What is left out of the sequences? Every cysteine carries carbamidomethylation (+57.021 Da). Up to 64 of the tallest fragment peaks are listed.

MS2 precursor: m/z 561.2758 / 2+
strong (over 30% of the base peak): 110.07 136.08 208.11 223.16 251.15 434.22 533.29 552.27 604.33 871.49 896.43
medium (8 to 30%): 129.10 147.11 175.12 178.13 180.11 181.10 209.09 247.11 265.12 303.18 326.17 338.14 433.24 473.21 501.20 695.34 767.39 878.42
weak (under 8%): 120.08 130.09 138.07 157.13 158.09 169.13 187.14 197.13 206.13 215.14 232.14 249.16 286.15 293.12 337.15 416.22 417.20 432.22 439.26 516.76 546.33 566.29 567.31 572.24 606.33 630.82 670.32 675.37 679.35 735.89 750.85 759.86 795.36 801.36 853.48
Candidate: QPEYAVMQR (0.99)
Modified residues: none
Calculated monoisotopic mass: 1120.5335 Da
Precursor error: +3.1 ppm
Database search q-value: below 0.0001
Protein match: Neuronal cell adhesion molecule (NRCAM, A0A6J2BBU1)
Measured neutral mass: 1120.537 Da
Residues the ladder does not order: Q1-P2
Peaks accounted for:
parent-H2O(2+): 552.27
y5: 604.33
Y immonium: 136.08
y7: 896.43
y3: 434.22
y4: 533.29
b2-H2O: 208.11
b3-NH3: 338.14
y1: 175.12
y6: 767.39
b2-NH3: 209.09
int(EY-CO): 265.12
b4-NH3: 501.20
y7-H2O: 878.42
y2: 303.18
y2-NH3: 286.15
int(EY): 293.12
b6-H2O: 670.32
b5-NH3: 572.24
y3-NH3: 417.20
y1-NH3: 158.09
b3-H2O: 337.15
b7-H2O: 801.36
Likely interfering peptide: HIPVEIQGTK (2+, m/z 561.32): y1 147.11, b2 251.15, y4 433.24, y5 546.33, y6 675.37, y8 871.49

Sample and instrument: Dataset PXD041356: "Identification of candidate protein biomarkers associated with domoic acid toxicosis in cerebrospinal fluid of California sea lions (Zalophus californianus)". This one is from Zalophus californianus. Conditions of this sample: material: cerebrospinal fluid; setting: stranded animals in rehabilitation, collected post-mortem. Protein digestion was performed with trypsin. Mass spectrometer: Orbitrap Fusion Lumos.